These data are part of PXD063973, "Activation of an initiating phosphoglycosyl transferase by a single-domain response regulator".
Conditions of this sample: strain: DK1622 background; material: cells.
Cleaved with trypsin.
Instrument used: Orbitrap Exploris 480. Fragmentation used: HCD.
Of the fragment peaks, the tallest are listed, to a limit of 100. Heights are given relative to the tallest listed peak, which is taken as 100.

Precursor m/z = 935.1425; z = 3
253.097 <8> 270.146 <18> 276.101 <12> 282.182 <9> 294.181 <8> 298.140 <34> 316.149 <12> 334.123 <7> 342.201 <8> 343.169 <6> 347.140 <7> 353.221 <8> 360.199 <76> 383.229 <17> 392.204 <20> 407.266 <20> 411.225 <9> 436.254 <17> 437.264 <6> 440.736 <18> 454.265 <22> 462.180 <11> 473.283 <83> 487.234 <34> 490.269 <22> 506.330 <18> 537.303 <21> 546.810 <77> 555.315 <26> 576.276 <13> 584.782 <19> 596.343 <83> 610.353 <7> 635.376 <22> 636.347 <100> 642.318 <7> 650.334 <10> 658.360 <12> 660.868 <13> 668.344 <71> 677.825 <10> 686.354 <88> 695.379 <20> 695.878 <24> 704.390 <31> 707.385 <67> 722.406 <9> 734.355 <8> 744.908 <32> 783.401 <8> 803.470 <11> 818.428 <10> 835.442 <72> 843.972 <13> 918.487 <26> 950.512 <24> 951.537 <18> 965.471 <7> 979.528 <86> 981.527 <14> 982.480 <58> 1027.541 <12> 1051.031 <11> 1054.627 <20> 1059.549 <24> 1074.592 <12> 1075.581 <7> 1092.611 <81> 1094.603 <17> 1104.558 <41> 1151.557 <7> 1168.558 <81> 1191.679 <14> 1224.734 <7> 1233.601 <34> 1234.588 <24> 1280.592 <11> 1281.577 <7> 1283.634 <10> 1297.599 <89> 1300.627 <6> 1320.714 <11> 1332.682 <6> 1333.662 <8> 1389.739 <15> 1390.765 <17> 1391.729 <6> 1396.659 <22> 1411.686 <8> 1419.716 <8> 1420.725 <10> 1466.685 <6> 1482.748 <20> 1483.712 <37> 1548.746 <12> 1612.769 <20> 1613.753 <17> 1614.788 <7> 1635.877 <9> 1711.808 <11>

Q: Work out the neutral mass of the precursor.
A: Computed: 2802.406 Da. Method: (m/z − 1.00728) × 3.

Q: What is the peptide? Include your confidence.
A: TPALATMPPVLVESVEWM[+15.9949]QAYLNAR
Match confidence: good

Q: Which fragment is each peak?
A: 636.347 [y5] | 1297.599 [y10] | 686.354 [b7] | 979.528 [b10] | 473.283 [y4] | 1168.558 [y9] | 1092.611 [b11] | 360.199 [y3] | 835.442 [y7] | 668.344 [b7-H2O] | 707.385 [y6] | 982.480 [y8] | 1104.558 [y9-CH4SO] | 1483.712 [y12] | 1233.601 [y10-CH4SO] | 298.140 [int(VES-H2O)] | 555.315 [b6] | 1059.549 [y18(2+)] | 454.265 [b5] | 635.376 [int(PPVLVE)] | 1396.659 [y11] | 537.303 [b6-H2O] | 407.266 [int(PPVL)] | 584.782 [y9(2+)] | 951.537 [a10] | 270.146 [b3] | 506.330 [int(PPVLV)] | 436.254 [b5-H2O] | 383.229 [b4] | 1389.739 [b14-H2O] | 1191.679 [b12] | 1074.592 [b11-H2O] | 1027.541 [y18-CH4SO(2+)] | 658.360 [a7] | 316.149 [int(VES)] | 276.101 [int(M[+15.9949]Q)] | 1548.746 [y13-CH4SO] | 462.180 [int(WM[+15.9949]Q)] | 1711.808 [y14] | 1051.031 [y18-NH3(2+)] | 1320.714 [b13] | 1635.877 [b16] | 282.182 [int(PAL)] | 294.181 [int(PPV)] | 353.221 [int(PALA)] | 783.401 [b8] | 342.201 [int(LVE)] | 347.140 [int(M[+15.9949]QA)] | 334.123 [int(WM[+15.9949])] | 343.169 [y3-NH3] | 1466.685 [y12-NH3]

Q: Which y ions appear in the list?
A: y3, y4, y5, y6, y7, y8, y9, y10, y11, y12, y14 and y18.

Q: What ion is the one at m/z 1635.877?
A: m/z 1635.877, ion b16, the first 16 residues (TPALATMPPVLVESVE), charge 1+.